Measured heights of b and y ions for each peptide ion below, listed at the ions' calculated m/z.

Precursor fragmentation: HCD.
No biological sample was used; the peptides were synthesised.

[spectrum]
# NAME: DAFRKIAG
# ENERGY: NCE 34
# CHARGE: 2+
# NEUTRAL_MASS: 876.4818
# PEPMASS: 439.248
147.08 (5200) (y2+)
187.07 (2200) (b2+)
260.16 (300) (y3+)
309.67 (300) (b5++)
334.14 (200) (b3+)
346.22 (1700) (y6++)
366.21 (4399) (b6++)
381.73 (4399) (y7++)
401.73 (2700) (b7++)
490.24 (1400) (b4+)
544.36 (1600) (y5+)
618.34 (10000) (b5+)
691.42 (4399) (y6+)
731.42 (2100) (b6+)
762.46 (400) (y7+)

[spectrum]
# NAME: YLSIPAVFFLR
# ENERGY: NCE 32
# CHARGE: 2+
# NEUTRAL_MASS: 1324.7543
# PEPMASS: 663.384
175.12 (300) (y1+)
277.15 (2000) (b2+)
364.19 (2100) (b3+)
425.25 (500) (y7++)
582.34 (200) (y4+)
681.41 (200) (y5+)
752.45 (200) (y6+)
849.50 (10000) (y7+)
962.58 (200) (y8+)
1049.61 (1300) (y9+)

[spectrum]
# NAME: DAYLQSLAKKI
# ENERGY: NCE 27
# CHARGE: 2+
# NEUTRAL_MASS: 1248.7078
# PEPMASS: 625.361
132.10 (700) (y1+)
187.07 (1899) (b2+)
260.20 (4800) (y2+)
330.23 (200) (y6++)
350.13 (10000) (b3+)
388.29 (1700) (y3+)
394.26 (400) (y7++)
450.80 (1801) (y8++)
459.33 (1899) (y4+)
463.22 (2800) (b4+)
532.33 (6602) (y9++)
559.81 (1000) (b10++)
567.85 (3601) (y10++)
572.41 (1000) (y5+)
591.28 (800) (b5+)
659.45 (4700) (y6+)
678.31 (800) (b6+)
787.50 (5498) (y7+)
791.39 (500) (b7+)
862.43 (1300) (b8+)
900.59 (4900) (y8+)
990.53 (400) (b9+)
1063.65 (1400) (y9+)
1118.62 (400) (b10+)

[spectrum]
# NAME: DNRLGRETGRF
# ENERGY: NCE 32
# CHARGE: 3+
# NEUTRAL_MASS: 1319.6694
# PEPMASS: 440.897
166.09 (2000) (y1+)
356.70 (2000) (b6++)
379.21 (2667) (y3+)
383.20 (2667) (y6++)
411.71 (6003) (y7++)
421.22 (10000) (b7++)
468.26 (6669) (y8++)
480.26 (4000) (y4+)
500.25 (1334) (b9++)
556.28 (1334) (b5+)
609.30 (3334) (y5+)

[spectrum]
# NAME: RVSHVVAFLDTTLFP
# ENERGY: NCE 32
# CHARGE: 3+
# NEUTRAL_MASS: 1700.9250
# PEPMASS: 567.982
116.07 (10000) (y1+)
263.14 (5000) (y2+)
290.17 (326) (b5++)
339.71 (1305) (b6++)
375.22 (3696) (b7++)
448.76 (6523) (b8++)
480.27 (870) (b4+)
505.30 (3479) (b9++)
562.81 (10000) (b10++)
579.34 (1087) (b5+)
613.34 (2391) (b11++)
663.86 (652) (b12++)
678.40 (2065) (b6+)
749.44 (1957) (b7+)
896.51 (1848) (b8+)
1009.59 (978) (b9+)
1124.62 (1087) (b10+)
1326.72 (544) (b12+)

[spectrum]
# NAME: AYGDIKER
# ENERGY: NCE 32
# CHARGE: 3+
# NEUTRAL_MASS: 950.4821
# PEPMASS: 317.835
175.12 (4700) (y1+)
216.63 (400) (y3++)
235.11 (300) (b2+)
273.17 (2500) (y4++)
304.16 (3899) (y2+)
330.69 (600) (y5++)
359.20 (1300) (y6++)
432.26 (10000) (y3+)
545.34 (4399) (y4+)
660.37 (1300) (y5+)
717.39 (4500) (y6+)

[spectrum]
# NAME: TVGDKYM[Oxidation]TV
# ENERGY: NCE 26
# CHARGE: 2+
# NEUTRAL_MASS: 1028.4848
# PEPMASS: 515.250
118.09 (200) (y1+)
201.12 (3899) (b2+)
219.13 (700) (y2+)
258.14 (200) (b3+)
366.17 (100) (y3+)
406.19 (200) (b7++)
456.71 (200) (b8++)
464.73 (200) (y8++)
529.23 (200) (y4+)
657.33 (200) (y5+)
664.33 (100) (b6+)
772.35 (300) (y6+)
811.37 (2200) (b7+)
829.38 (10000) (y7+)
912.41 (300) (b8+)
928.44 (200) (y8+)

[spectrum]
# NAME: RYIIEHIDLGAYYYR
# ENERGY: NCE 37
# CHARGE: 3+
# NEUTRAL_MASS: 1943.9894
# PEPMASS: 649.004
175.12 (1400) (y1+)
320.17 (200) (b2+)
338.18 (400) (y2+)
406.72 (4700) (b6++)
433.26 (900) (b3+)
463.27 (200) (b7++)
501.25 (300) (y3+)
520.78 (3701) (b8++)
546.34 (1700) (b4+)
605.83 (700) (b10++)
641.35 (200) (b11++)
664.31 (700) (y4+)
675.38 (10000) (b5+)
735.35 (900) (y5+)
792.37 (3899) (y6+)
812.44 (3201) (b6+)
905.45 (3601) (y7+)
1020.48 (5000) (y8+)
1040.55 (200) (b8+)
1133.56 (1500) (y9+)

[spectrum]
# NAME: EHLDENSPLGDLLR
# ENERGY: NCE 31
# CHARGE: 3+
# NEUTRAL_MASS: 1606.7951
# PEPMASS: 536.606
175.12 (900) (y1+)
267.11 (1200) (b2+)
288.20 (300) (y2+)
380.19 (800) (b3+)
392.24 (3999) (y7++)
401.29 (1801) (y3+)
413.17 (500) (b7++)
435.76 (300) (y8++)
461.70 (100) (b8++)
495.22 (900) (b4+)
516.31 (900) (y4+)
573.34 (10000) (y5+)
624.26 (1200) (b5+)
686.42 (4700) (y6+)
738.31 (2200) (b6+)
783.47 (5200) (y7+)
825.34 (2600) (b7+)
870.50 (300) (y8+)

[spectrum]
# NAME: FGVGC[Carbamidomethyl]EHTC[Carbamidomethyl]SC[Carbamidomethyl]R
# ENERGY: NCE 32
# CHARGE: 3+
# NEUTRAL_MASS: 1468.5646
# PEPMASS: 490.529
175.12 (700) (y1+)
205.10 (2800) (b2+)
304.17 (100) (b3+)
335.15 (300) (y2+)
410.66 (1600) (y6++)
422.18 (800) (y3+)
475.18 (500) (y7++)
555.20 (1400) (y8++)
582.21 (1899) (y4+)
583.71 (10000) (y9++)
633.24 (3401) (y10++)
661.76 (7402) (y11++)
683.26 (3501) (y5+)
820.32 (2400) (y6+)
949.36 (1300) (y7+)
1109.39 (100) (y8+)
1166.41 (700) (y9+)

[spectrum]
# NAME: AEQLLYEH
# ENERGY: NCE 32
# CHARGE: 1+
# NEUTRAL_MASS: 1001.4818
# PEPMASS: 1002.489
156.08 (6802) (y1+)
201.09 (1100) (b2+)
285.12 (2300) (y2+)
329.15 (10000) (b3+)
442.23 (6602) (b4+)
448.18 (6499) (y3+)
555.31 (3101) (b5+)
561.27 (2700) (y4+)
674.35 (1300) (y5+)
718.38 (1600) (b6+)

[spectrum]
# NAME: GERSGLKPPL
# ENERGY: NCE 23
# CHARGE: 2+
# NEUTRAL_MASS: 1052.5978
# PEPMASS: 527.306
229.15 (700) (y2+)
326.21 (9302) (y3+)
413.23 (2800) (b8++)
434.27 (500) (y8++)
454.30 (200) (y4+)
461.76 (900) (b9++)
600.31 (400) (b6+)
728.40 (10000) (b7+)
825.46 (200) (b8+)